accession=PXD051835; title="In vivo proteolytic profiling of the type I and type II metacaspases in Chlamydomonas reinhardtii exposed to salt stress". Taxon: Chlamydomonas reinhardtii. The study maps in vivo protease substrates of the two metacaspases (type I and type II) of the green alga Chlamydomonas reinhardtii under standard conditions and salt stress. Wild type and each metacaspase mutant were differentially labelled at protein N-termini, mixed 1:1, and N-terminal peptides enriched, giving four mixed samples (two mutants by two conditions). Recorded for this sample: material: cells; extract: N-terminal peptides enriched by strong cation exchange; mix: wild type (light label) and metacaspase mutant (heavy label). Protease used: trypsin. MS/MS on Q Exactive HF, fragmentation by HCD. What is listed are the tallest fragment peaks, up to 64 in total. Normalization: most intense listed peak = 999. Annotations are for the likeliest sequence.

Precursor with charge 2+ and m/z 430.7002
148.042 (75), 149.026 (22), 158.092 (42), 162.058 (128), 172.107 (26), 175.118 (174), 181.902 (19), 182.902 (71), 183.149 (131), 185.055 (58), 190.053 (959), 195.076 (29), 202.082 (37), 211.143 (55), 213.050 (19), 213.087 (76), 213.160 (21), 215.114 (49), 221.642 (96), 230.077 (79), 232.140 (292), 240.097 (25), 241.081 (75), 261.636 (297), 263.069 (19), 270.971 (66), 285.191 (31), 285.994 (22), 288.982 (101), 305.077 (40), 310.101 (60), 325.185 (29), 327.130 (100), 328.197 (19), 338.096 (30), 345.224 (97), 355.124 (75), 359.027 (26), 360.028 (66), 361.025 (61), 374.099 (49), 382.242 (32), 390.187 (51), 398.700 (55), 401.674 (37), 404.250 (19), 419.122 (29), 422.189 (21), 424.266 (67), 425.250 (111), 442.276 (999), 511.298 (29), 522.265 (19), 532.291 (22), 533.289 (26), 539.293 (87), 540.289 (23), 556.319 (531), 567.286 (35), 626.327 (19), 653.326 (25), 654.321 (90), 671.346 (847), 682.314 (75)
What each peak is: 158.092 y1-NH3; 162.058 a1; 175.118 y1; 183.149 PI-CO internal; 190.053 b1; 202.082 DN-CO internal; 211.143 PI internal; 215.114 y2-NH3; 221.642 y4 2+; 230.077 DN internal; 232.140 y2; 241.081 b2-CH4SO; 305.077 b2; 325.185 NPI internal; 327.130 DNP internal; 328.197 y3-NH3; 345.224 y3; 355.124 b3-CH4SO; 398.700 p-CH4SO 2+; 419.122 b3; 422.189 p-NH3 2+; 424.266 y4-H2O; 425.250 y4-NH3; 442.276 y4; 539.293 y5-NH3; 556.319 y5; 654.321 y6-NH3; 671.346 y6
Match: [Acetyl]-M[Oxidation]DNPIGR
Posterior probability: 0.99
Mods: acetylation on the N-terminus and oxidation on M1
Calculated monoisotopic mass: 859.3858 Da
Source protein: Uncharacterized protein (CHLRE_12g518851v5, A0A2K3D3Y5)
Residues: 1-7